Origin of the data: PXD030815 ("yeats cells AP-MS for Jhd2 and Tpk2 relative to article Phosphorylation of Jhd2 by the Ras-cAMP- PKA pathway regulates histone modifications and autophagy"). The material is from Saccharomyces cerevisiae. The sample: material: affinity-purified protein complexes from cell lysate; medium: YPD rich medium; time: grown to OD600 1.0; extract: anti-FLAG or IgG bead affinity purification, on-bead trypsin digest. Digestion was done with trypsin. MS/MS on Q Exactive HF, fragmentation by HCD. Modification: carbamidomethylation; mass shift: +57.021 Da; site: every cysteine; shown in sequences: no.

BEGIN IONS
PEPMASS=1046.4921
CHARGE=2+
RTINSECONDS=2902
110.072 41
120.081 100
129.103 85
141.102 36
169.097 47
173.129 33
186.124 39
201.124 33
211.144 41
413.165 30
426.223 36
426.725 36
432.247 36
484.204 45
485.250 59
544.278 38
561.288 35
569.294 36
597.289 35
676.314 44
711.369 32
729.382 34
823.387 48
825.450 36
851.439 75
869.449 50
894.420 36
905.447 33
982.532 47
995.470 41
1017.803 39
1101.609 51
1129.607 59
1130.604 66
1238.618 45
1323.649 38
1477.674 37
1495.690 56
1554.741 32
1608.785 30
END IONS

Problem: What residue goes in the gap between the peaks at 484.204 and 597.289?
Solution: The residue mass of leucine or isoleucine (L/I) is 113.084, which matches the gap of 113.085.

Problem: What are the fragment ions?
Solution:
432.247	y(4)
561.288	y(5)
676.314	y(6)
823.387	y(7)
894.420	y(8)
995.470	y(9)
1323.649	y(12)
1495.690	y(14)
1608.785	y(15)
169.097	b(2)
484.204	b(5)
597.289	b(6)
1477.674	y(14)-H2O
141.102	a(2)
569.294	a(6)
413.165	int. PEGE
120.081	imm. F

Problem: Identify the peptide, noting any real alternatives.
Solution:
1. APEGELGDSLQTAFDEGKDL (confident, 99%)

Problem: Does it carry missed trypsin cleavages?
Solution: After K18; 1 in total.

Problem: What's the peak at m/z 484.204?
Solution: What appears at m/z 484.204 is b(5), namely the first 5 residues (APEGE), charge 1+.